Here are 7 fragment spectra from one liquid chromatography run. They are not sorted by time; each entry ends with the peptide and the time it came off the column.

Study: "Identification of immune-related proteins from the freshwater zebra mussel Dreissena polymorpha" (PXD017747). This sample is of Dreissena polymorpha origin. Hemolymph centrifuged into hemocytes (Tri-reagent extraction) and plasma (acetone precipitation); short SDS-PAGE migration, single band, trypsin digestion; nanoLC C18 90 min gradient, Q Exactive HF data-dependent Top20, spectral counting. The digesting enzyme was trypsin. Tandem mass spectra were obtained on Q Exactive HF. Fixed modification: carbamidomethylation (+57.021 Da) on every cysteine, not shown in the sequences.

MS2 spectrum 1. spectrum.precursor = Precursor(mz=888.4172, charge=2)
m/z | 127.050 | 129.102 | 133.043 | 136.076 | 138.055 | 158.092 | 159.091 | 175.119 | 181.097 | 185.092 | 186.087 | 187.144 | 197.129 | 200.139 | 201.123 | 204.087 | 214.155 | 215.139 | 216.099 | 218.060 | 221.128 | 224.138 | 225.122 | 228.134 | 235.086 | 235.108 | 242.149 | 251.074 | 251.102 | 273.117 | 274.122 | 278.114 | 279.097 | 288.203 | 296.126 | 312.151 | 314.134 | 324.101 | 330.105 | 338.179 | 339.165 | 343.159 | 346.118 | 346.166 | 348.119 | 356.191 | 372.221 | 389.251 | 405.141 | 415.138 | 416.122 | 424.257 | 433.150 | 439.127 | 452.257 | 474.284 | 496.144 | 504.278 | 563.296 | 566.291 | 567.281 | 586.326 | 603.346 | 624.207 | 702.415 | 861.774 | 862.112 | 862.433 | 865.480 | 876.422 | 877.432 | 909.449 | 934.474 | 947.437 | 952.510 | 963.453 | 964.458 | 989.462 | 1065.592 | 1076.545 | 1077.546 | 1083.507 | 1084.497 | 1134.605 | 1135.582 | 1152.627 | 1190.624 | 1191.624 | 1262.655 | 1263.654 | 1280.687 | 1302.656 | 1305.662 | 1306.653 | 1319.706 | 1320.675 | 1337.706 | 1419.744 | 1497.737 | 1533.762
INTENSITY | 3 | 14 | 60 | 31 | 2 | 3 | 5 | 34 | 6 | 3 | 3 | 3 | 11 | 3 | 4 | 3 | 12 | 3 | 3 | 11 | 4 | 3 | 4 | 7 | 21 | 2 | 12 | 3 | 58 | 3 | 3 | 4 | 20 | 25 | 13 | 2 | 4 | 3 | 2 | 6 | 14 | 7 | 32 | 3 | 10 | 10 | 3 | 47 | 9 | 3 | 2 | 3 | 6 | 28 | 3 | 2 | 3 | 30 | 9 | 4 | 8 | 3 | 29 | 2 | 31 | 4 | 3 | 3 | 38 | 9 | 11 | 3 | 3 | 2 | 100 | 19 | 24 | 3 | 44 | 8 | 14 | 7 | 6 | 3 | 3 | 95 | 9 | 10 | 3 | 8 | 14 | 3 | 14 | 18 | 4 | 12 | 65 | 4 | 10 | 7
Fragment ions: 175.12 y1 +R; 288.20 y2 +L; 389.25 y3 +T; 504.28 y4 +D; 603.35 y5 +V; 702.42 y6 +V; 865.48 y7 +Y; 952.51 y8 +S; 1065.59 y9 +L; 1152.63 y10 +S; 1280.69 y11 +Q; 1337.71 y12 +G; 1497.74 y13 +C; 279.10 b2 +DY; 439.13 b3 +C; 624.21 b5 +GQ; 158.09 y1-NH3; 372.22 y3-NH3; 1134.61 y10-H2O; 1263.65 y11-NH3; 1319.71 y12-H2O; 1320.68 y12-NH3; 251.10 a2; 186.09 int. GQ; 187.14 int. TL-CO; 197.13 int. TL-H2O; 201.12 int. SL; 215.14 int. TL; 216.10 int. QS; 218.06 int. CG; 273.12 int. GQS; 324.10 int. YC; 346.12 int. CGQ; 433.15 int. CGQS; 133.04 immonium C(cam); 136.08 immonium Y
Shortlist:
* DYCGQSLSYVVDTLR | almost certain, 99%
Elution time: 79.6 minutes

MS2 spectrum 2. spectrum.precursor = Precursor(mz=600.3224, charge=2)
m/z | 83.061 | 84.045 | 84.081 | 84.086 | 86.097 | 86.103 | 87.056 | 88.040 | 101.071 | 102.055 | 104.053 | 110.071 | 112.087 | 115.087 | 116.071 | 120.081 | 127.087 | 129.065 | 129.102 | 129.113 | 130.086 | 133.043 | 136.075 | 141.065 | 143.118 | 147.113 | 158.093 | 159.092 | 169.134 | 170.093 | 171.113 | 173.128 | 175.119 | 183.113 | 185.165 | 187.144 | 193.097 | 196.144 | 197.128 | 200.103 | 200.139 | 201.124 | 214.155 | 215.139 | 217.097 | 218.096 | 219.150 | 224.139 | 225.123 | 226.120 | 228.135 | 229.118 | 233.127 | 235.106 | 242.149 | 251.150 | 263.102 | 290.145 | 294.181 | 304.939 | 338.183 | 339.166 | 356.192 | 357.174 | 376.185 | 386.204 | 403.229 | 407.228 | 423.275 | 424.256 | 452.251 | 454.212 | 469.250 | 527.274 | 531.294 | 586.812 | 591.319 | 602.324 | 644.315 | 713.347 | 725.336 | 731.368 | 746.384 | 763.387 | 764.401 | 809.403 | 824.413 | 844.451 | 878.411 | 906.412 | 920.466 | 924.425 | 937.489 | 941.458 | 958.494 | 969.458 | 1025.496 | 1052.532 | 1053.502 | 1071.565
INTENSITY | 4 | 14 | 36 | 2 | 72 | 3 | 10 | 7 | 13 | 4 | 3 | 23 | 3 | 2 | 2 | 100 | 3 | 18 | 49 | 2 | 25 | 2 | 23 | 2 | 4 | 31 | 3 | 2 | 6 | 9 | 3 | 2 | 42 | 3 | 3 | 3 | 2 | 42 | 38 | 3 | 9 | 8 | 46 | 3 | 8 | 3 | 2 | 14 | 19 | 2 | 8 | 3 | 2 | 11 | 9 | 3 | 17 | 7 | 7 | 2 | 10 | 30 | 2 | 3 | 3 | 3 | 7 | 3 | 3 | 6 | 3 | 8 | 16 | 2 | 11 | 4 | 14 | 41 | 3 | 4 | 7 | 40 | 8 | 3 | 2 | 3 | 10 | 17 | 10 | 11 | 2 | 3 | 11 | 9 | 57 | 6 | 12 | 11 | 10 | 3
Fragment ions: 175.12 y1 +R; 290.15 y2 +D; 403.23 y3 +L; 602.32 y5 +AQ; 731.37 y6 +E; 844.45 y7 +L; 958.49 y8 +N; 242.15 b2 +QI; 356.19 b3 +N; 158.09 y1-NH3; 386.20 y3-NH3; 224.14 b2-H2O; 225.12 b2-NH3; 338.18 b3-H2O; 339.17 b3-NH3; 452.25 b4-NH3; 101.07 a1; 214.16 a2; 591.32 prec-H2O^2; 357.17 int. NLE; 84.05 immonium E-H2O; 86.10 immonium L/I; 87.06 immonium N; 88.04 immonium D; 102.06 immonium E; 112.09 immonium R-NH3; 129.11 immonium R
Shortlist:
* QINLEAQLDR | almost certain, 99%
Elution time: 54.5 minutes

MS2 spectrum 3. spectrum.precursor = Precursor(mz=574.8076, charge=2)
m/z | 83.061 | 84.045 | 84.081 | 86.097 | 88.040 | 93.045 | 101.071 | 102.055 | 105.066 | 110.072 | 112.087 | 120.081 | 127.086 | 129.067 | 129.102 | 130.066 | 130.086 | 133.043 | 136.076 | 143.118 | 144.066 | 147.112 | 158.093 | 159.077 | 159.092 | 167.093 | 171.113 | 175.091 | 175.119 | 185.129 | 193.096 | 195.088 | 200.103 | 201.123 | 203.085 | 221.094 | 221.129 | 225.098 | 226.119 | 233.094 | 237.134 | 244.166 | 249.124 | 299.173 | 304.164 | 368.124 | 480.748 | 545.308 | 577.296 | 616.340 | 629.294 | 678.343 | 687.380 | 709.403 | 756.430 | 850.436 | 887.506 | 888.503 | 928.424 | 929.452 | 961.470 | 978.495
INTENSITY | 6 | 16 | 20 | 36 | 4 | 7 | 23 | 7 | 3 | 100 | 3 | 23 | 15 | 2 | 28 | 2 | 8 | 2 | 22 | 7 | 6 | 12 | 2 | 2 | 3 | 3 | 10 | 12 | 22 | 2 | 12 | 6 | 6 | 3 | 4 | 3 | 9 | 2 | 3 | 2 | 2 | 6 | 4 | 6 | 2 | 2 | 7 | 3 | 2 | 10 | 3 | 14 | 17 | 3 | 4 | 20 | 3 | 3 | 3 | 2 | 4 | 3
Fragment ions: 175.12 y1 +R; 304.16 y2 +E; 545.31 y4 +QL; 616.34 y5 +A; 687.38 y6 +A; 850.44 y7 +Y; 978.50 y8 +Q; 171.11 b2 +VA; 299.17 b3 +Q; 158.09 y1-NH3; 961.47 y8-NH3; 480.75 y8-H2O^2; 143.12 a2; 84.05 immonium E-H2O; 86.10 immonium L/I; 101.07 immonium Q; 102.06 immonium E; 112.09 immonium R-NH3; 136.08 immonium Y
Shortlist:
* VAQYAAQLER | almost certain, 99%
Elution time: 38.1 minutes

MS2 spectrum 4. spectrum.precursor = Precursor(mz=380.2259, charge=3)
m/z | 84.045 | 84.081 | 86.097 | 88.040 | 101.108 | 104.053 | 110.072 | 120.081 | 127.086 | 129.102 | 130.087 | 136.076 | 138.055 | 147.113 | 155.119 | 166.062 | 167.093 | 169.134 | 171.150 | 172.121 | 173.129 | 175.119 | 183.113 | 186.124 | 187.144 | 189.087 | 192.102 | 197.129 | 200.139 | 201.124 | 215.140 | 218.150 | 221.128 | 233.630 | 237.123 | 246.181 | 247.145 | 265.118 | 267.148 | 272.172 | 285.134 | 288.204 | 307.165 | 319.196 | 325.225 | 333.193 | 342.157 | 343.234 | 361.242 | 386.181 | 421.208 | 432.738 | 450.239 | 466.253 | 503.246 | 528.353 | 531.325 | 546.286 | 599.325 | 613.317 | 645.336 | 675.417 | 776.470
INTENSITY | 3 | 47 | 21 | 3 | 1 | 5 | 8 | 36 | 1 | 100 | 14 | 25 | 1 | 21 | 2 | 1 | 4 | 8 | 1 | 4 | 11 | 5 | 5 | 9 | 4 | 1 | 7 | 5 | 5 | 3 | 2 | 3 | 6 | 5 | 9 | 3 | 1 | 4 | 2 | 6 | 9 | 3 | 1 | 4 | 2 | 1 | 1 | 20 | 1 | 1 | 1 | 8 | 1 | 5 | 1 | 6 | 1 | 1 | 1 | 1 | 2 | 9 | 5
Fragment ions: 147.11 y1 +K; 246.18 y2 +V; 343.23 y3 +P; 172.12 y3^2; 528.35 y5 +GK; 675.42 y6 +F; 776.47 y7 +T; 200.14 b2 +AK; 129.10 y1-H2O; 130.09 y1-NH3; 325.23 y3-H2O; 183.11 b2-NH3; 333.19 int. FGK; 84.08 immonium K-NH3; 101.11 immonium K; 120.08 immonium F; 136.08 immonium Y
Shortlist:
* AKYTFGKPVK | almost certain, 99%
Elution time: 21.1 minutes

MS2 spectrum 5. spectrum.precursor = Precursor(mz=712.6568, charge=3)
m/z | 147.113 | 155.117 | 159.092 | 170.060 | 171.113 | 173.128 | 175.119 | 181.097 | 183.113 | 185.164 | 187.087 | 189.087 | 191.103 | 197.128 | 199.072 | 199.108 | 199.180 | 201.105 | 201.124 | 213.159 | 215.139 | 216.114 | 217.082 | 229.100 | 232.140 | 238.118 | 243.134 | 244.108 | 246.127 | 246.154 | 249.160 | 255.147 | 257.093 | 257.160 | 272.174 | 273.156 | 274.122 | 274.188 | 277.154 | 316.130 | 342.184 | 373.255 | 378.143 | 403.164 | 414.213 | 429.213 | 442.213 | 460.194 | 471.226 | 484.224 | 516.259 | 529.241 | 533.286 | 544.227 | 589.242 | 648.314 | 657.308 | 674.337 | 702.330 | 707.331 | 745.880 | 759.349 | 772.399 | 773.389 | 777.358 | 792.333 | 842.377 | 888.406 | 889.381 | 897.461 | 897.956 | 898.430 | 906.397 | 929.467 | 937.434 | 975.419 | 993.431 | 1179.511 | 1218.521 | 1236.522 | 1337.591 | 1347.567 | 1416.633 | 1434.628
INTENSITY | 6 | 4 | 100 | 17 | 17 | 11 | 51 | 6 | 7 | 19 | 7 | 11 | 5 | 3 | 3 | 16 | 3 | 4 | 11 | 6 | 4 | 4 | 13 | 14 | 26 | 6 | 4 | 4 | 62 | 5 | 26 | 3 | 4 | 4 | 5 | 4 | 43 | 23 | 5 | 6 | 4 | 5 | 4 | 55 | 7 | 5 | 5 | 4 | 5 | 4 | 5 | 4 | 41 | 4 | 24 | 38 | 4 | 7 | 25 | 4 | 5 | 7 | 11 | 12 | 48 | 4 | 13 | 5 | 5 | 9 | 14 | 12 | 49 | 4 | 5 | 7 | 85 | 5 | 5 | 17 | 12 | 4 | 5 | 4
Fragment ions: 175.12 y1 +R; 274.19 y2 +V; 373.26 y3 +V; 533.29 y4 +C; 648.31 y5 +D; 777.36 y6 +E; 906.40 y7 +E; 993.43 y8 +S; 1179.51 y9 +W; 1236.52 y10 +G; 1434.63 y12 +PT; 274.12 b2 +CL; 403.16 b3 +E; 589.24 b4 +W; 702.33 b5 +L; 257.16 y2-NH3; 516.26 y4-NH3; 759.35 y6-H2O; 975.42 y8-H2O; 1218.52 y10-H2O; 1416.63 y12-H2O; 246.13 a2; 674.34 a5; 171.11 int. PT-CO; 181.10 int. PT-H2O; 189.09 int. SE-CO; 199.07 int. SE-H2O; 199.11 int. PT; 215.14 int. LE-CO; 216.11 int. GW-CO; 217.08 int. SE; 243.13 int. LE; 244.11 int. GW; 316.13 int. EW; 429.21 int. LEW; 529.24 int. PTGWS; 159.09 immonium W
Shortlist:
* CLEWLPTGWSEEDCVVR | almost certain, 99%
Elution time: 81.6 minutes

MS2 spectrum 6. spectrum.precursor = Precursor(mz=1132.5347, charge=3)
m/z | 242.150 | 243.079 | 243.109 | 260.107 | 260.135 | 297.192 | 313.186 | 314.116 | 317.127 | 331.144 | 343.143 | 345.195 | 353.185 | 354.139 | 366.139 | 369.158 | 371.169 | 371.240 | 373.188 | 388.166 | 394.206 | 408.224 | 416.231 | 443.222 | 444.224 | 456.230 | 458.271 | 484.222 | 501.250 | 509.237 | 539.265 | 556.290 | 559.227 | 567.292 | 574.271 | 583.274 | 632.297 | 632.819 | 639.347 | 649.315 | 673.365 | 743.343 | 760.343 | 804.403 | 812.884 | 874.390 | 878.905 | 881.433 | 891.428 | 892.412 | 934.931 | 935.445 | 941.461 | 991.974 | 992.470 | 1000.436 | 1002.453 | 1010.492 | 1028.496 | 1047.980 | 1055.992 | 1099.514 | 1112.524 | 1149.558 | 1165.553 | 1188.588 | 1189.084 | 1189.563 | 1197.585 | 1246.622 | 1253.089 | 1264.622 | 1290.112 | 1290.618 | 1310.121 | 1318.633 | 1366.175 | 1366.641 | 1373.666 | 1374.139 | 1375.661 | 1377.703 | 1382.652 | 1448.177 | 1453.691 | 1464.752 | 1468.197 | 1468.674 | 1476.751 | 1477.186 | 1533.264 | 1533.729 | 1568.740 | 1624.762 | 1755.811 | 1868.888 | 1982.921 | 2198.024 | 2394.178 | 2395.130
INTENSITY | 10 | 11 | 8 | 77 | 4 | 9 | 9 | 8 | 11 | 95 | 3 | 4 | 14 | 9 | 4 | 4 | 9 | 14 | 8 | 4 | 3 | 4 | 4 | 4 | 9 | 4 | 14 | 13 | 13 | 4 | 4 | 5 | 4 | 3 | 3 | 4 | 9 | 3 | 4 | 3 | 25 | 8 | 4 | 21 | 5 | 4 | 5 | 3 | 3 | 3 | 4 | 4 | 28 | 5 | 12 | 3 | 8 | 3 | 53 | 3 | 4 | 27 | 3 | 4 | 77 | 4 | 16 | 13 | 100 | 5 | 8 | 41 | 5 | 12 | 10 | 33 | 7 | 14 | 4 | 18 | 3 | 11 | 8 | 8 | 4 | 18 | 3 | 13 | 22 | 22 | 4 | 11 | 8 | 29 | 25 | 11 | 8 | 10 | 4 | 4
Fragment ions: 371.24 y3 +PVR; 458.27 y4 +S; 673.37 y6 +SQ; 804.40 y7 +M; 941.46 y8 +H; 1028.50 y9 +S; 1165.55 y10 +H; 583.27 y10^2; 1264.62 y11 +V; 632.82 y11^2; 1377.70 y12 +I; 1464.75 y13 +S; 1624.76 y14 +C; 812.88 y14^2; 1755.81 y15 +M; 1868.89 y16 +L; 1982.92 y17 +N; 991.97 y17^2; 1055.99 y18^2 +Q; 2198.02 y19 +S; 2394.18 y21 +PV; 1197.59 y21^2; 1290.11 y23^2 +GQ; 1318.63 y24^2 +G; 1382.65 y25^2 +Q; 1448.18 y26^2 +M; 1568.74 y29^2 +ALG; 260.11 b2 +MQ; 331.14 b3 +A; 444.22 b4 +L; 501.25 b5 +G; 632.30 b6 +M; 760.34 b7 +Q; 874.39 b9 +GG; 1002.45 b10 +Q; 1099.51 b11 +P; 1010.49 y9-H2O; 574.27 y10-H2O^2; 1246.62 y11-H2O; 1188.59 y21-H2O^2; 1189.08 y21-NH3^2; 1253.09 y22-NH3^2; 1310.12 y24-NH3^2; 1373.67 y25-H2O^2; 1374.14 y25-NH3^2; 1468.20 y27-NH3^2; 243.08 b2-NH3; 314.12 b3-NH3; 484.22 b5-NH3; 416.23 a4; 242.15 int. ALG; 243.11 int. QN; 313.19 int. QAL; 317.13 int. GMQ; 371.17 int. QGGQ; 373.19 int. ALGM; 443.22 int. SQNL; 639.35 int. PVSQNL; 1290.62 y23^2 iso1
Shortlist:
* MQALGMQGGQPVSQNLMCSIVHSHMSQSPVR | almost certain, 99%
Elution time: 70.3 minutes

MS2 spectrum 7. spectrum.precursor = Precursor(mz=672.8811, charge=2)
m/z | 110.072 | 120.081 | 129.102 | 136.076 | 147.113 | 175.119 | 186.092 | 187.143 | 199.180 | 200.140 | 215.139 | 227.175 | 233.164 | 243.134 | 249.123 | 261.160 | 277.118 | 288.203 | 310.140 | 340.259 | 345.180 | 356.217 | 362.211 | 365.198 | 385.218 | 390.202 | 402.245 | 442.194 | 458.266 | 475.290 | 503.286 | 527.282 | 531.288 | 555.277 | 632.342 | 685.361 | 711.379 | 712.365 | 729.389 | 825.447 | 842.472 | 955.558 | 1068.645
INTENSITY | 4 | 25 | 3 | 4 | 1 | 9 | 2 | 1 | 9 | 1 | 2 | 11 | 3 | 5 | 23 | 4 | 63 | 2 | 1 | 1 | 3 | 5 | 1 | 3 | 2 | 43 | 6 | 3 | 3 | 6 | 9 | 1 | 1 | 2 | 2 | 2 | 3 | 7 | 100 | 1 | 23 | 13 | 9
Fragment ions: 175.12 y1 +R; 288.20 y2 +L; 402.25 y3 +N; 531.29 y4 +E; 632.34 y5 +T; 729.39 y6 +P; 365.20 y6^2; 842.47 y7 +I; 955.56 y8 +L; 1068.65 y9 +L; 277.12 b2 +FE; 390.20 b3 +L; 503.29 b4 +L; 385.22 y3-NH3; 711.38 y6-H2O; 712.37 y6-NH3; 825.45 y7-NH3; 249.12 a2; 362.21 a3; 475.29 a4; 199.18 int. LL-CO; 215.14 int. EL-CO; 227.18 int. LL; 243.13 int. EL; 340.26 int. LLI; 356.22 int. ELL; 442.19 int. PTEN; 555.28 int. PTENL; 120.08 immonium F
Shortlist:
* FELLIPTENLR | almost certain, 99%
Elution time: 79.5 minutes